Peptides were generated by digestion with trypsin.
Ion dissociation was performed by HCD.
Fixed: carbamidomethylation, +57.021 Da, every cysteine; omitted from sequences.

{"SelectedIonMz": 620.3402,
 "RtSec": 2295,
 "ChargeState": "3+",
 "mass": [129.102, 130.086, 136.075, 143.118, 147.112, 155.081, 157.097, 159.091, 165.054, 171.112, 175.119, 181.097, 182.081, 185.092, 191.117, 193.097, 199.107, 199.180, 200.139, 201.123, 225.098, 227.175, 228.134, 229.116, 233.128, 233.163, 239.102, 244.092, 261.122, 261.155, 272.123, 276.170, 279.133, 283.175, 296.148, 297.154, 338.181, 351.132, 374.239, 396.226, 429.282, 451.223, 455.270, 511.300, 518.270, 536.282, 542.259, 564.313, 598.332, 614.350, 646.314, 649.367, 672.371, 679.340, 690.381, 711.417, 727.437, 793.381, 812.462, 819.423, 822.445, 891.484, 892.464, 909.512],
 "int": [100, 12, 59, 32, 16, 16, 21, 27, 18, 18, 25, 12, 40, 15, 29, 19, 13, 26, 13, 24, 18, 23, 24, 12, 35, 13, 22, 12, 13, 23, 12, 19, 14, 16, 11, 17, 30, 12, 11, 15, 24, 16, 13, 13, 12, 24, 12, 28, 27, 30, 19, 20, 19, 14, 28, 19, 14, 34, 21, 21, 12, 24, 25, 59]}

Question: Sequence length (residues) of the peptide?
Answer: It has 16 residues.

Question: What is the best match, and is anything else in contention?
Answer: FKVDLSPYPTISHINK, probability 99%

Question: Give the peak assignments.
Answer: y1 = 147.112 | y2 = 261.155 | y3 = 374.239 | y4 = 511.300 | y5 = 598.332 | y6 = 711.417 | y7 = 812.462 | y8 = 909.512 | b2 = 276.170 | b6 = 690.381 | y1-H2O = 129.102 | y1-NH3 = 130.086 | b6-H2O = 672.371 | int ISH = 338.181 | int PTISH = 536.282 | int PTISHI = 649.367 | imm Y = 136.075

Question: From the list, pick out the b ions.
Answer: b2 and b6.